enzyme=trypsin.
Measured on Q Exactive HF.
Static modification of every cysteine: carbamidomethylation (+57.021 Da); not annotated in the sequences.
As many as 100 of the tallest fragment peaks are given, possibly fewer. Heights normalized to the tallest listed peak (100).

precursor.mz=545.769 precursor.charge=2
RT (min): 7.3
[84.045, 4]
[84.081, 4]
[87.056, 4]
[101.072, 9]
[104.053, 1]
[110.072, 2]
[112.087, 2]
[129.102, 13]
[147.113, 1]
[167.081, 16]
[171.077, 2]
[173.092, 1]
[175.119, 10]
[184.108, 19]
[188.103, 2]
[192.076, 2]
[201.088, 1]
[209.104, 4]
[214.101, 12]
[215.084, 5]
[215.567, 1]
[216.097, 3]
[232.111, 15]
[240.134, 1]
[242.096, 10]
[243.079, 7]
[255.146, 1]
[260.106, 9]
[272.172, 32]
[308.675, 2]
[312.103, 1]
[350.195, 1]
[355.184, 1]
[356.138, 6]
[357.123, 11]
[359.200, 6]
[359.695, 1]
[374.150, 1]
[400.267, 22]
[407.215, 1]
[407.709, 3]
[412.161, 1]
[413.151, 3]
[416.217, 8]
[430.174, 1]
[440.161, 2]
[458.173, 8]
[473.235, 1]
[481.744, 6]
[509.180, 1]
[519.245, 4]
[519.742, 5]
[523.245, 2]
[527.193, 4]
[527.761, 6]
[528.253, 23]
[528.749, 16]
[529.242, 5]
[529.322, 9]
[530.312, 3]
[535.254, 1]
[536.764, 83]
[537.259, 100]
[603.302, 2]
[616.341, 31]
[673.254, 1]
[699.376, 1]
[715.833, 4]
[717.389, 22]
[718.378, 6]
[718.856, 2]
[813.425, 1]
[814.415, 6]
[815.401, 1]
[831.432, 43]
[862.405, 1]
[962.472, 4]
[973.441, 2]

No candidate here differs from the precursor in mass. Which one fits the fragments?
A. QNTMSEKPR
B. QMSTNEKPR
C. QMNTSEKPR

C, which is QMNTSEKPR.

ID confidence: near certain, 99%
Peak assignments:
  84.045 E-H2O immonium
  84.081 K-NH3 immonium
  87.056 N immonium
  101.072 a1
  104.053 M immonium
  112.087 R-NH3 immonium
  175.119 y1
  188.103 int(NT-CO)
  216.097 int(NT)
  232.111 a2
  242.096 b2-H2O
  243.079 b2-NH3
  255.146 y2-NH3
  260.106 b2
  272.172 y2
  308.675 y5++
  350.195 y6-H2O++
  356.138 b3-H2O
  357.123 b3-NH3
  359.200 y6++
  374.150 b3
  400.267 y3
  407.215 y7-H2O++
  407.709 y7-NH3++
  416.217 y7++
  458.173 b4-NH3
  481.744 y8++
  536.764 precursor-H2O++
  537.259 precursor-NH3++
  616.341 y5
  699.376 y6-H2O
  717.389 y6
  813.425 y7-H2O
  831.432 y7
  962.472 y8